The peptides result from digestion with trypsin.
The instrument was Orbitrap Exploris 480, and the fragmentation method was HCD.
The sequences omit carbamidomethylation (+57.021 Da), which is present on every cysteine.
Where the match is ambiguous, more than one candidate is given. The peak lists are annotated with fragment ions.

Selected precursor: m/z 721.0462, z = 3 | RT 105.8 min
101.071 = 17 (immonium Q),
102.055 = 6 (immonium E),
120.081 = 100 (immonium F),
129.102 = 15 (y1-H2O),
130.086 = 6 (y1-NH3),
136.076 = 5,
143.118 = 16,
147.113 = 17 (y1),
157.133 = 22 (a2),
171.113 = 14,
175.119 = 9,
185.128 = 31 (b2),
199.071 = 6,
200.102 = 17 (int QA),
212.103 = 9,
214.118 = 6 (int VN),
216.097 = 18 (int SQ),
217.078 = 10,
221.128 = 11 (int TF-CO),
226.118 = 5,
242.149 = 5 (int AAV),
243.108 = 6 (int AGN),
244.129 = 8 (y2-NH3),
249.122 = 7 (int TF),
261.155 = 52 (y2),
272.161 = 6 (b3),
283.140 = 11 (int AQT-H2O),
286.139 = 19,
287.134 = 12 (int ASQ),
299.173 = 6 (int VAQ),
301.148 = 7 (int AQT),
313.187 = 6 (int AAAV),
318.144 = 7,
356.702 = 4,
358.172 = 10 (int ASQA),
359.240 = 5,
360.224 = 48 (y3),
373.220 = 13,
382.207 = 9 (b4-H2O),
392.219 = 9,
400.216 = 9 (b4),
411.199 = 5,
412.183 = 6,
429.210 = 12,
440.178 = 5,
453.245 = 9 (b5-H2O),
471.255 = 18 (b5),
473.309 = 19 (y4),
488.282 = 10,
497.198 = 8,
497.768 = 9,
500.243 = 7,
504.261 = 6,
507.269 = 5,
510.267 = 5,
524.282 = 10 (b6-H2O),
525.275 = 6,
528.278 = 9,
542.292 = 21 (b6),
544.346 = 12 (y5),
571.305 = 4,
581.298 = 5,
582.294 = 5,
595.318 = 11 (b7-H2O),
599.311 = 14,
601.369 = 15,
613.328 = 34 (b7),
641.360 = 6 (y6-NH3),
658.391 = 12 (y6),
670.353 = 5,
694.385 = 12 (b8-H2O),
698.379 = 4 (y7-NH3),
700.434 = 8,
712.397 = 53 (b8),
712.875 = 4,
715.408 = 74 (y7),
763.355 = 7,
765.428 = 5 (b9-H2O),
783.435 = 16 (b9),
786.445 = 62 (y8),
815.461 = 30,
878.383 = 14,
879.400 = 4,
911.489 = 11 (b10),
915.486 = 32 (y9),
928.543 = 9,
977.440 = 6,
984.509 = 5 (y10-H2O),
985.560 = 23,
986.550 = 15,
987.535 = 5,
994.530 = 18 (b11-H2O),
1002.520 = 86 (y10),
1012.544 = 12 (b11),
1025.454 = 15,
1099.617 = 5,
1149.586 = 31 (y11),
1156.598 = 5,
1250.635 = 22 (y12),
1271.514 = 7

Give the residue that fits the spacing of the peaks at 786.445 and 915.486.
A gap of 129.041 fits glutamate (E), residue mass 129.043.

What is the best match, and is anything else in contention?
LASQAAAVAQTFSEAGNAIVNK (prob. 99%)
Probably mixed in: LGDGNGLDVIEAIR [z=2] - 171.113 b2 | 175.119 y1 | 286.139 b3 | 359.240 y3 | 488.282 y4 | 601.369 y5 | 700.434 y6 | 815.461 y7 | 928.543 y8 | 985.560 y9